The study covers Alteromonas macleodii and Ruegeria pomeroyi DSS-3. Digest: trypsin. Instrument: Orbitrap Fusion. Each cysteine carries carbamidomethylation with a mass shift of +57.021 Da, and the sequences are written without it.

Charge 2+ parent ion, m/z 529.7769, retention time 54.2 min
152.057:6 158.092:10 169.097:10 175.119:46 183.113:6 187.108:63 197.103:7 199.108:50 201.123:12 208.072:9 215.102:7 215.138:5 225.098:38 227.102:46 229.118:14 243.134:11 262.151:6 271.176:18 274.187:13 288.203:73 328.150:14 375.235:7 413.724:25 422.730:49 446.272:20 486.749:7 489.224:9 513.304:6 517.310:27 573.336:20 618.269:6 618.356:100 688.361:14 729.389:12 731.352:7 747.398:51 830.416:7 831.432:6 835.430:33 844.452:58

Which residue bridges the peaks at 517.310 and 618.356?
Taking the difference yields 101.046, in agreement with threonine (T), residue mass 101.048.

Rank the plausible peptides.
DVPETAALSR
Confidence: 99%

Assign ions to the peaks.
158.092: y(1)-NH3
175.119: y(1)
183.113: internal-LS-H2O
187.108: a(2)
199.108: internal-PE-CO
201.123: internal-LS
215.102: b(2)
227.102: internal-PE
262.151: y(2)
328.150: internal-PET
375.235: y(3)
413.724: y(8)-H2O^2
422.730: y(8)^2
446.272: y(4)
517.310: y(5)
618.356: y(6)
729.389: y(7)-H2O
747.398: y(7)
844.452: y(8)
Likely interfering peptide: VEVLEGPCR (2+), giving b(2) 229.118, y(4) 489.224, y(5) 618.269, y(6) 731.352, y(7) 830.416